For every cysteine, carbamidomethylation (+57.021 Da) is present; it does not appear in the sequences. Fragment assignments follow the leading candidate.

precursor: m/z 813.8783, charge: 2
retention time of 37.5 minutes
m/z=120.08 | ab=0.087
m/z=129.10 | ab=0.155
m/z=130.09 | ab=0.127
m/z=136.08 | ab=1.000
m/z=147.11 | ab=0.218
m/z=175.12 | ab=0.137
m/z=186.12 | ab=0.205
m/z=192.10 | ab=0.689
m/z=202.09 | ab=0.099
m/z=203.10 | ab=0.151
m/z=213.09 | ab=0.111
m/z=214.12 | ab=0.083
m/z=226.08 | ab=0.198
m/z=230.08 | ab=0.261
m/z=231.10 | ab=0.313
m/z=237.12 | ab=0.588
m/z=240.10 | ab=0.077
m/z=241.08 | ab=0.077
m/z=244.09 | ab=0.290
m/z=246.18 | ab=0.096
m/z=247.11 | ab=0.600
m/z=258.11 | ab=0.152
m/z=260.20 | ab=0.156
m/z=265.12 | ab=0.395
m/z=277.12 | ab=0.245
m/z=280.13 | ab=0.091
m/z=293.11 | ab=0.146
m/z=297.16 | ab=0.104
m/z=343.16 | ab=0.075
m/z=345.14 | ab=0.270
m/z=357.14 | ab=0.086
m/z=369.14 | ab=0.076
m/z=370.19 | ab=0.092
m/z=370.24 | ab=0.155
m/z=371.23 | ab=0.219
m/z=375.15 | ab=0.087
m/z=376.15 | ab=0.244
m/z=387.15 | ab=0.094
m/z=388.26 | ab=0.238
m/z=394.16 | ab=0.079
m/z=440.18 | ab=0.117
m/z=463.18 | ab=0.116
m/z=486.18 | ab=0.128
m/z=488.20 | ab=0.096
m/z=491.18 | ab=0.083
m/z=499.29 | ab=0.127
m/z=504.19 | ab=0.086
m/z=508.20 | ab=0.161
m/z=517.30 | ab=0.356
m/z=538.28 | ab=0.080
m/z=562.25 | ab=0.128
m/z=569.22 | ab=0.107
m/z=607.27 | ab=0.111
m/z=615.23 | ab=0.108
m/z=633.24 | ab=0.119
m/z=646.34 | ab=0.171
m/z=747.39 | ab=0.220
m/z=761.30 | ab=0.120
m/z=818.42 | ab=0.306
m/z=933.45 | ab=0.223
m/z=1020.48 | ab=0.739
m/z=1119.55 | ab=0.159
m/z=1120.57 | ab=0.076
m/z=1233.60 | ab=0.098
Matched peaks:
Imm-Y 136.08
y9 1020.48
b2-H2O 247.11
a2 237.12
b2 265.12
y4 517.30
internal-TE 231.10
y7 818.42
internal-EN 244.09
internal-TEN 345.14
b3-H2O 376.15
y3 388.26
y8 933.45
y6 747.39
y3-NH3 371.23
y1 147.11
internal-NV-CO 186.12
internal-EN-H2O 226.08
y5 646.34
b4 508.20
y10 1119.55
y2 260.20
y1-H2O 129.10
y3-H2O 370.24
internal-EQ 258.11
internal-TE-CO 203.10
y1-NH3 130.09
y4-H2O 499.29
b5 607.27
internal-TE-H2O 213.09
y11 1233.60
internal-TEEQ 488.20
internal-EEQ 387.15
internal-SDAT 375.15
internal-NV 214.12
b4-NH3 491.18
b3 394.16
internal-EQ-H2O 240.10
internal-EEQ-H2O 369.14
internal-ENV 343.16
Peptide candidates:
- YTENVSDATEEQIK: 99%
Calculated monoisotopic mass: 1625.7421 Da
Cleavages seen: 12 of 13
Protein: Cytochrome D ubiquinol oxidase subunit I (cydA, B4ESR3)
Protein positions: 360-373
Taxon: Proteus mirabilis
Precursor neutral mass: 1625.742 Da
Order taken from the database: Y1-T2

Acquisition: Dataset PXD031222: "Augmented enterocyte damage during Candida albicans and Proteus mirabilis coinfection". The study covers Candida albicans and Proteus mirabilis HI4320. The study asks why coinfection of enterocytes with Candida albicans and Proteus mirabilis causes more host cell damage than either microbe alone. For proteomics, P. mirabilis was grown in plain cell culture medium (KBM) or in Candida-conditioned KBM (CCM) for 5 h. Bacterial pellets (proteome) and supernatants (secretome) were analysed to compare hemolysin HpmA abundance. Recorded for this sample: strain: HI4320; medium: KBM cell culture medium; treatment: none (unconditioned medium); time: 5 h. Digest: trypsin. Mass spectrometer used: Q Exactive HF.